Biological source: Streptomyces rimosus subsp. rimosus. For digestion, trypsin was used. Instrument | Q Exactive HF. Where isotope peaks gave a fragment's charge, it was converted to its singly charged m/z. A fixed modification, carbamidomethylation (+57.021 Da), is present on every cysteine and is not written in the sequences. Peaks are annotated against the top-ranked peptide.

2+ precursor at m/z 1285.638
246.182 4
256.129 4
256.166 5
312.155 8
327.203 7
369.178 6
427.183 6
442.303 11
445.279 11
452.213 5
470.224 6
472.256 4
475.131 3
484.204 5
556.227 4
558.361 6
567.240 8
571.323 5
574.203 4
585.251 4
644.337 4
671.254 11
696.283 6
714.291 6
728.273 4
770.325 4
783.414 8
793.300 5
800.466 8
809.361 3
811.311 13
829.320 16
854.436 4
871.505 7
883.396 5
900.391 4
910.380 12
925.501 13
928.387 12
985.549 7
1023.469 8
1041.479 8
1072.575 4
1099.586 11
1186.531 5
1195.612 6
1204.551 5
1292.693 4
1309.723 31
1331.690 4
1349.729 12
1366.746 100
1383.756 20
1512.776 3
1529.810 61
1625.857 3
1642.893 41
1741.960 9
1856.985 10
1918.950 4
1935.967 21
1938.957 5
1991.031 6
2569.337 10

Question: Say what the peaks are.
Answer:
y2+: 246.182
b3+: 256.129
int PVD: 312.155
int GPVD: 369.178
int PVDD: 427.183
y4+: 445.279
b5-H2O+: 452.213
b5+: 470.224
int DDED: 475.131
int PVDDE: 556.227
y5+: 558.361
b6-H2O+: 567.240
b6+: 585.251
int PVDDED: 671.254
b7-H2O+: 696.283
b7+: 714.291
y7+: 800.466
b8-H2O+: 811.311
b8+: 829.320
y8+: 871.505
a9+: 900.391
b9-H2O+: 910.380
b9+: 928.387
y9+: 985.549
b10-H2O+: 1023.469
b10+: 1041.479
y10+: 1099.586
b11-H2O+: 1186.531
y12-NH3+: 1292.693
y12+: 1309.723
y13-NH3+: 1349.729
y13+: 1366.746
y14-NH3+: 1512.776
y14+: 1529.810
y15-NH3+: 1625.857
y15+: 1642.893
y16+: 1741.960
y17+: 1856.985

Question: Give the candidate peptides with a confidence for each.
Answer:
  TGPVDDEDVLYGPLNNANQLAQVK: 99%

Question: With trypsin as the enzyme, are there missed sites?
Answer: No missed cleavages.